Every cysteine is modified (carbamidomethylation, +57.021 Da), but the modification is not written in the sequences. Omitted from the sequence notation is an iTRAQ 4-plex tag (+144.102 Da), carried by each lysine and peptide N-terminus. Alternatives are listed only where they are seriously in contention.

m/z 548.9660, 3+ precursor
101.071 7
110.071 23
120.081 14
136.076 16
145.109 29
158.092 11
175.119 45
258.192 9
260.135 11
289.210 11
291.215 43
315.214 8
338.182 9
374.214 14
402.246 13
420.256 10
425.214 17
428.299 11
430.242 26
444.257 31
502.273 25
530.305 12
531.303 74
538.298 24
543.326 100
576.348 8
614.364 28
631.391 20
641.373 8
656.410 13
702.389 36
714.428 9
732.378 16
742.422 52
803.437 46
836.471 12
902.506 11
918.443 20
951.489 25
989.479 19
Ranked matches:
1) VAEVLAGEGHLYSR (very strong)
Chemical formula: C70[13C]3H117N20[15N]O22
Calculated monoisotopic mass: 1643.8753 Da
Precursor mass error: +0.5 ppm
Explained intensity: 42%
Protein match: Fatty acid synthase (Fasn, P19096)
Order not fixed by the main ion series: V1-A2, G7-E8, Y12-S13
Peaks accounted for: 110.07 -> H immonium, 136.08 -> Y immonium, 145.11 -> tag ion, 158.09 -> y1-NH3, 175.12 -> y1, 315.21 -> b2, 338.18 -> y5²⁺, 425.21 -> y3, 444.26 -> b3, 538.30 -> y4, 543.33 -> b4, 656.41 -> b5, 732.38 -> y6, 918.44 -> y8, 989.48 -> y9

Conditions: The origin of the sample is Mus musculus. Sample conditions: material: sperm; itraq mix: Cmtm4 knockout and wild type. Enzyme: trypsin. Instrument = Q Exactive.